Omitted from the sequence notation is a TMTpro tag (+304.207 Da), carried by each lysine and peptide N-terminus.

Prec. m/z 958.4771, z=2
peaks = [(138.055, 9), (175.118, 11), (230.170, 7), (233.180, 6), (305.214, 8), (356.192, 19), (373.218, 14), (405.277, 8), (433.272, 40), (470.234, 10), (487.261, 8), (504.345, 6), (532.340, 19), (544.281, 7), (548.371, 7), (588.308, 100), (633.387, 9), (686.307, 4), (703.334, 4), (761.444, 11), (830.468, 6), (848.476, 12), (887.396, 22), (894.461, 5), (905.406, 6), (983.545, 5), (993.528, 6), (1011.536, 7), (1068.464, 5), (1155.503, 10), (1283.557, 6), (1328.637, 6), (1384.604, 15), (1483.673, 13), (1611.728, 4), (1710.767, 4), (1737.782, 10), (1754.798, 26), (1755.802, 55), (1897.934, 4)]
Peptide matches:
1) QVTQSYW(+15.99)DTNPTR 0.90
Formula: C77[13C]7H127N21[15N]2O28
Precursor error: +0.0 ppm
Matched intensity: 73%
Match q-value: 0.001
Protein's organism: Mus musculus
Residues the ladder does not order: P11-T12
Peak annotations: 175.118 is y1, 305.214 is intact tag, 356.192 is y3-NH3, 373.218 is y3, 405.277 is a1, 433.272 is b1, 470.234 is y4-NH3, 487.261 is y4, 504.345 is a2, 532.340 is b2, 588.308 is y5, 633.387 is b3, 686.307 is y6-NH3, 703.334 is y6, 761.444 is b4, 830.468 is b5-H2O, 848.476 is b5, 887.396 is y7-H2O, 905.406 is y7, 983.545 is a6, 993.528 is b6-H2O, 1011.536 is b6, 1068.464 is y8, 1155.503 is y9, 1283.557 is y10, 1328.637 is b8, 1384.604 is y11, 1483.673 is y12

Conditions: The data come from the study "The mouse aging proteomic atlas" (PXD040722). Sample origin: Mus musculus. Sample conditions: strain: C57BL/6J; genotype: wild type; mixed in run: ages 6, 15, 24 and 30 months. Enzyme used for proteolysis: trypsin. Acquired on Orbitrap Fusion Lumos.